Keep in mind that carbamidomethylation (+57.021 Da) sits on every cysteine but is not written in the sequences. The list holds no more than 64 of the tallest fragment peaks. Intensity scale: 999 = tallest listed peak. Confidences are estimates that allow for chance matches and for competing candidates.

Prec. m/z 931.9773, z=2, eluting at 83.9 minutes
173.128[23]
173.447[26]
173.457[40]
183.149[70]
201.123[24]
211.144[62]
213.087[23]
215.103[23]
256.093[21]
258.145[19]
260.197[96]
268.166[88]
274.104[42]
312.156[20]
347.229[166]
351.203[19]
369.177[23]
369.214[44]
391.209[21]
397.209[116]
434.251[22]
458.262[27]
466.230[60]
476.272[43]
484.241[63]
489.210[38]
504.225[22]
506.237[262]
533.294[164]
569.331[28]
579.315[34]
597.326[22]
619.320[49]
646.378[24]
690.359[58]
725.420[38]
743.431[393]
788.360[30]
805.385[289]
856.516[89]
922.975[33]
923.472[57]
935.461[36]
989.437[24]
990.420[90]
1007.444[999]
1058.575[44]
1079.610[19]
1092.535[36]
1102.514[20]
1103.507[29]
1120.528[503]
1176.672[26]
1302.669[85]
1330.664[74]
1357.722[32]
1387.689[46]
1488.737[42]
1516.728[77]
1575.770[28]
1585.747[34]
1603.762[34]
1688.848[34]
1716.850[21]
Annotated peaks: y2 = 260.197 | y3 = 347.229 | y4 = 476.272 | y5 = 533.294 | y6 = 646.378 | y7 = 743.431 | y8 = 856.516 | y10 = 1058.575 | y13 = 1357.722 | b3 = 391.209 | b4 = 506.237 | b5 = 619.320 | b6 = 690.359 | b7 = 805.385 | b9 = 1007.444 | b9^2 = 504.225 | b10 = 1120.528 | b12 = 1330.664 | b13 = 1387.689 | b14 = 1516.728 | b15 = 1603.762 | b16 = 1716.850 | y4-H2O = 458.262 | y7-H2O = 725.420 | y16-H2O = 1688.848 | b4-NH3 = 489.210 | b7-NH3 = 788.360 | b9-H2O = 989.437 | b9-NH3 = 990.420 | b10-H2O = 1102.514 | b10-NH3 = 1103.507 | b15-H2O = 1585.747 | a10 = 1092.535 | a12 = 1302.669 | a14 = 1488.737 | a15 = 1575.770 | parent-H2O^2 = 922.975 | parent-NH3^2 = 923.472 | int(SL-CO) = 173.128 | int(IP-CO) = 183.149 | int(SL) = 201.123 | int(IP) = 211.144 | int(ADS-H2O) = 256.093 | int(PLG) = 268.166 | int(ADS) = 274.104 | int(PLGE) = 397.209 | int(PLGES) = 484.241 | int(PLGESL) = 597.326
ID: RYADLADSDIPLGESLK
How sure: 99%
PTMs: none | Monoisotopic mass: 1861.9422 Da | Cleavages seen: 13 of 16 | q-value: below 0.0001

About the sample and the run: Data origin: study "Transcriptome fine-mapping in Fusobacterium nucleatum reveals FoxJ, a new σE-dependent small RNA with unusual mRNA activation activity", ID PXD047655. Sample origin: Fusobacterium nucleatum subsp. nucleatum ATCC 23726. The study maps transcript 5' and 3' ends in Fusobacterium nucleatum and characterises FoxJ, a sigma E-dependent small RNA. Proteomics compared cells overexpressing FoxJ from a plasmid with empty-plasmid controls, by analysis of an excised SDS gel band and by label-free total proteome analysis. Sample details: strain: ATCC 23726; material: cells; genome: NZ_CP028109.1. Digestion of the proteins employed trypsin. Tandem mass spectra were obtained on Orbitrap Fusion by means of HCD fragmentation.